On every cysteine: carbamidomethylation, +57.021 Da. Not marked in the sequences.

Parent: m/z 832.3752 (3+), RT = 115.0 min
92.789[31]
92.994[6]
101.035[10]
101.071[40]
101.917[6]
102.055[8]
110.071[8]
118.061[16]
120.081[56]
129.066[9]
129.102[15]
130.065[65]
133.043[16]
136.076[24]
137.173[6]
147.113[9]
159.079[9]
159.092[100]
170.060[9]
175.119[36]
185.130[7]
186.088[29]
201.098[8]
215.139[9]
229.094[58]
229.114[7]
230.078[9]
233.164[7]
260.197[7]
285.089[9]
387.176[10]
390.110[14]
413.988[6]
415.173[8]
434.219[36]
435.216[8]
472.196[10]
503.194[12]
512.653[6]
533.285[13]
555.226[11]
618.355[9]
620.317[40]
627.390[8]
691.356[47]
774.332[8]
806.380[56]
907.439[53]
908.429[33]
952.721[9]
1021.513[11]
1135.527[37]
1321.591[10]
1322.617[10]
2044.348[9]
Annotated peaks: {"b1": 101.035, "Q immonium": 101.071, "C(cam) immonium": 133.043, "W immonium": 159.092, "y1": 175.119, "a2": 201.098, "internal LT": 215.139, "b2": 229.094, "internal DN": 230.078, "a3": 387.176, "internal CDN": 390.110, "b3": 415.173, "y3": 434.219, "b4": 472.196, "internal CDNL": 503.194, "y4": 533.285, "b5-H2O": 555.226, "y5": 620.317, "y6": 691.356, "y7": 806.380, "y8": 907.439, "y10": 1135.527}
Suggested sequence: [Carbamyl]-GQWGTVCDNLWDLTDASVVCR (99%)
Chemical formula: C105H159N31O36S2
Error: +1.3 ppm
Bonds covered: 12 of 20
From protein: Galectin-3-binding protein (LGALS3BP, Q08380)
Location: 43-63
Species: Homo sapiens
Stretches of unproven order: T5-W11, D12-L13, V19-C20

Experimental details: The sample material stems from Homo sapiens. The peptides come from proteins digested with trypsin. Precursors were fragmented using HCD.